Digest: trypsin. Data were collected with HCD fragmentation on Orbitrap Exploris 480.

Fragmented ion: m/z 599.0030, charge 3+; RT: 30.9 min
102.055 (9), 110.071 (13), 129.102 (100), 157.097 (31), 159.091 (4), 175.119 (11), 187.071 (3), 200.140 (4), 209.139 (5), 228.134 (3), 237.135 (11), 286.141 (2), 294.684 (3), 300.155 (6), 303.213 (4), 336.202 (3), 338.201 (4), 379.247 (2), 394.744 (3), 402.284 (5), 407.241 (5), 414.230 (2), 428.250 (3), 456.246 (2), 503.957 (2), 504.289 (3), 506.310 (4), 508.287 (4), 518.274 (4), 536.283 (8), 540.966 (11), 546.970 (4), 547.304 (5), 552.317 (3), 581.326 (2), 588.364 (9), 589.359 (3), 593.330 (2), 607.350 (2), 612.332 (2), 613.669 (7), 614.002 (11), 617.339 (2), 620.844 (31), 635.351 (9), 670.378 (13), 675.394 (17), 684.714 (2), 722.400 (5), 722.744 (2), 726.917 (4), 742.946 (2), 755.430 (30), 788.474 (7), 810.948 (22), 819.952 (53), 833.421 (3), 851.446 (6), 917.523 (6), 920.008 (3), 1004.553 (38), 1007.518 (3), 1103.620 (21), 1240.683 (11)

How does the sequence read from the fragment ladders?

Given a precursor m/z of 599.0030 and a charge of 3+, the neutral mass equals 1793.987 Da.

Take water plus a proton (19.018) as the start and read the y series from the C-terminus:
y1 175.119: +156.101 = R
y2 303.213: +128.094 = K
y3 402.284: +99.071 = V
y4 588.364: +186.080 = W
y5 675.394: +87.030 = S
y6 788.474: +113.080 = L/I
y7 917.523: +129.049 = E
y8 1004.553: +87.030 = S
y9 1103.620: +99.067 = V
y10 1240.683: +137.063 = H
The gap from the last y ion to the whole peptide (MH+) is 554.31, which corresponds to a gap, left open

b series (read from the N-terminus; start 1.007, a proton):
b ion 157.097: +156.090 = a gap that fits R, or G + V (order open)
b ion 286.141: +129.044 = E
b ion 456.246: +170.105 = a gap that fits A + V, or G + L/I (order open)
b ion 1007.518: +551.272 = a gap, left open

From b 456.246, y 1240.683 and the neutral mass: 99.07 = V

Putting the steps together: <gap 156.090>E<gap 170.105>VHVSELSWVKR. This is not a full sequence. L is written for L/I.

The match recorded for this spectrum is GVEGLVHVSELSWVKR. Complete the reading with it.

156.090 = GV (calculated 156.090)
170.105 = GL (calculated 170.106)
Peptide mass: 1793.979 Da (calculated).

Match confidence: firm, 99%
Peak assignments: 175.119 = y1 +R | 303.213 = y2 +K | 402.284 = y3 +V | 588.364 = y4 +W | 294.684 = y4++ | 675.394 = y5 +S | 338.201 = y5++ | 788.474 = y6 +L | 394.744 = y6++ | 917.523 = y7 +E | 1004.553 = y8 +S | 1103.620 = y9 +V | 552.317 = y9++ | 1240.683 = y10 +H | 620.844 = y10++ | 670.378 = y11++ +V | 726.917 = y12++ +L | 755.430 = y13++ +G | 503.957 = y13+++ | 819.952 = y14++ +E | 546.970 = y14+++ | 157.097 = b2 +GV | 286.141 = b3 +E | 456.246 = b5 +GL | 1007.518 = b10 | 810.948 = b15++ | 612.332 = y10-NH3++ | 129.102 = a2 | 428.250 = a5 | 593.330 = parent-NH3+++ | 187.071 = int(EG) | 209.139 = int(VH-CO) | 237.135 = int(VH) | 300.155 = int(EGL) | 336.202 = int(VHV) | 407.241 = int(GLVH) | 102.055 = immonium E | 110.071 = immonium H | 159.091 = immonium W | 504.289 = y13+++ isotope | 547.304 = y14+++ isotope